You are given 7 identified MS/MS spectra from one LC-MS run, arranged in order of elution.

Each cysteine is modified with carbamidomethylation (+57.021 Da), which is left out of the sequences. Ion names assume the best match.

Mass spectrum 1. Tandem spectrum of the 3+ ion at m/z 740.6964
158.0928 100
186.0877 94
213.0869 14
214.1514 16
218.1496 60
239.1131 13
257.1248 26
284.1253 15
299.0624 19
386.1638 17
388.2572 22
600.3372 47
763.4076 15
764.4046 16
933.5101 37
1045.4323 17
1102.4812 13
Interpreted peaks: 218.1496 = y2 +AK; 388.2572 = y4 +AV; 600.3372 = y6 +PD; 763.4076 = y7 +Y; 933.5101 = y9 +GL; 186.0877 = b2 +NA; 257.1248 = b3 +A; 386.1638 = b4 +E; 1045.4323 = b9; 239.1131 = b3-18; 158.0928 = a2; 213.0869 = internal-PD; 284.1253 = internal-PDA
Top hit: NAAEVCREDGGKGLYPDAVAK (confidence 0.90)
Modifications: only the fixed ones
Molecular formula: C93H150N28O33S
Calculated mass: 2219.0641 Da
Backbone bonds with an ion: 9 of 20
Measured neutral mass: 2219.067 Da

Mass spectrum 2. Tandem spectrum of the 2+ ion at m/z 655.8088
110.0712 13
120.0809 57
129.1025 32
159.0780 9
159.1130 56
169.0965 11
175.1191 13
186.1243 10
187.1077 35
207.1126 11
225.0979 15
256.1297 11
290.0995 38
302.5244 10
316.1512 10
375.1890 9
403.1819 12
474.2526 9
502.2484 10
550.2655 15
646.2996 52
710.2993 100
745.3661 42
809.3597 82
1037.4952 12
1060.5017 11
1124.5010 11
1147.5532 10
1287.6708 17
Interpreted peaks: 175.1191 = y1 +R; 550.2655 = y4 +VM[Oxidation]E; 710.2993 = y5 +C; 809.3597 = y6 +V; 1037.4952 = y8 +DL; 1124.5010 = y9 +S; 187.1077 = b2 +VS; 502.2484 = b5 +SDL; 646.2996 = y5-64; 745.3661 = y6-64; 169.0965 = b2-18; 256.1297 = b3-18; 159.1130 = a2; 474.2526 = a5; 290.0995 = internal-SSD; 316.1512 = internal-SDL; 403.1819 = internal-SSDL
Top hit: VSSDLVCVM[Oxidation]ER (confidence 0.99)
Modifications: oxidation on M9
Molecular formula: C52H91N15O20S2
Calculated mass: 1309.6006 Da
Backbone bonds with an ion: 6 of 10
Protein: ABC transporter ATP-binding protein (MLI01_17740, A0A4Y4B7W5)
Measured neutral mass: 1309.603 Da

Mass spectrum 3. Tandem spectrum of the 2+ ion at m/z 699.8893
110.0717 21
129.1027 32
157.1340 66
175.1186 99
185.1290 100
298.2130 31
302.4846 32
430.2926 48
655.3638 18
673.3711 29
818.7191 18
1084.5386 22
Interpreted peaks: 175.1186 = y1 +R; 430.2926 = y3 +RV; 673.3711 = y6 +AGD; 185.1290 = b2 +AL; 298.2130 = b3 +I; 655.3638 = y6-18; 1084.5386 = y10-17; 157.1340 = a2
Top hit: ALIAELDAGDRVR (confidence 0.90)
Modifications: none
Molecular formula: C59H103N19O20
Calculated mass: 1397.7627 Da
Backbone bonds with an ion: 5 of 12
Measured neutral mass: 1397.764 Da

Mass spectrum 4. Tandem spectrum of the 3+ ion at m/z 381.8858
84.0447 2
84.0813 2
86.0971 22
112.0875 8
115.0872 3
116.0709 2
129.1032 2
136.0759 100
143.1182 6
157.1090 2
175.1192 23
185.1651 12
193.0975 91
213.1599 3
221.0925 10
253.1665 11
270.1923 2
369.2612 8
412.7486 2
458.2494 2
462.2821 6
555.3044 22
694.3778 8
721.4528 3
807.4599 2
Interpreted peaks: 175.1192 = y1 +R; 458.2494 = y3 +PW; 555.3044 = y4 +P; 412.7486 = y6^2 +IR; 462.2821 = y7^2 +V; 221.0925 = b2 +GY; 157.1090 = y1-18; 694.3778 = y5-17; 807.4599 = y6-17; 193.0975 = a2; 185.1651 = internal-VI-28; 213.1599 = internal-VI; 270.1923 = internal-IR; 369.2612 = internal-VIR; 86.0971 = imm L/I; 112.0875 = imm R-17; 136.0759 = imm Y
Top hit: GYVIRPPWR (confidence 0.99)
Modifications: none
Molecular formula: C55H82N16O11
Calculated mass: 1142.6349 Da
Backbone bonds with an ion: 5 of 8
Measured neutral mass: 1142.636 Da

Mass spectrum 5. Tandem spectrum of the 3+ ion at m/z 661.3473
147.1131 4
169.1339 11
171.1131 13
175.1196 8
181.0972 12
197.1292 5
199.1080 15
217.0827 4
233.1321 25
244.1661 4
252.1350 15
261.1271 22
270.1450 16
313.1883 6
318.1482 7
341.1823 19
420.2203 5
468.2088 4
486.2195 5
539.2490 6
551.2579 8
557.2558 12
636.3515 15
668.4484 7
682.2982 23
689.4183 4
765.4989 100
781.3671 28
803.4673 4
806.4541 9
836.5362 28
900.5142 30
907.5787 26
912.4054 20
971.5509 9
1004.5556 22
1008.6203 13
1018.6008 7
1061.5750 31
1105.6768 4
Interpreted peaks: 147.1131 = y1 +K; 689.4183 = y7; 803.4673 = y8 +N; 900.5142 = y9 +P; 971.5509 = y10 +A; 551.2579 = b6; 682.2982 = b7 +M; 781.3671 = b8 +V; 912.4054 = b9 +M
Top hit: HGAEGVMVMVAPNGTTVALK (confidence 0.90)
Modifications: none
Molecular formula: C85H144N24O26S2
Calculated mass: 1981.0125 Da
Backbone bonds with an ion: 9 of 19
Measured neutral mass: 1981.020 Da

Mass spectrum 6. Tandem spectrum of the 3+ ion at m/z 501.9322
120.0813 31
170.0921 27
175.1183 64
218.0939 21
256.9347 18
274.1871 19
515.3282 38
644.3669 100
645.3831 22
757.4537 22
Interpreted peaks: 175.1183 = y1 +R; 274.1871 = y2 +V; 515.3282 = y4 +QI; 644.3669 = y5 +E; 757.4537 = y6 +I; 218.0939 = a2
Top hit: NMSTAEIIEQIVR (confidence 0.90)
Modifications: none
Molecular formula: C63H110N18O22S
Calculated mass: 1502.7763 Da
Backbone bonds with an ion: 5 of 12
Protein: Probable dual-specificity RNA methyltransferase RlmN (rlmN, A0A4Y4BAH4)
Measured neutral mass: 1502.775 Da

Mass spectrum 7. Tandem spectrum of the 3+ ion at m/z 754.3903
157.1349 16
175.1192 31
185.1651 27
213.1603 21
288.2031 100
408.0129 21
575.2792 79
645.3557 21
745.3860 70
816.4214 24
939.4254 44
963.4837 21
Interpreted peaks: 175.1192 = y1 +R; 288.2031 = y2 +I; 575.2792 = y5 +GDD; 745.3860 = y7 +AV; 816.4214 = y8 +A; 963.4837 = y9 +F; 213.1603 = b2 +VL; 185.1651 = a2
Top hit: VLPPDVSESINFFAAVGDDIR (confidence 0.90)
Modifications: none
Molecular formula: C102H157N25O33
Calculated mass: 2260.1376 Da
Backbone bonds with an ion: 7 of 20
Measured neutral mass: 2260.149 Da

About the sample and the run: The sample comes from Microbacterium sp. The study examines the proteome of Microbacterium sp. HG3 exposed to 10 µM uranyl nitrate compared with unexposed control cultures. Samples were taken 30 min, 4 h and 24 h after exposure, and spectra were searched against a protein database derived from the strain's complete genome. Peptides were generated by digestion with trypsin. Run on Q Exactive HF.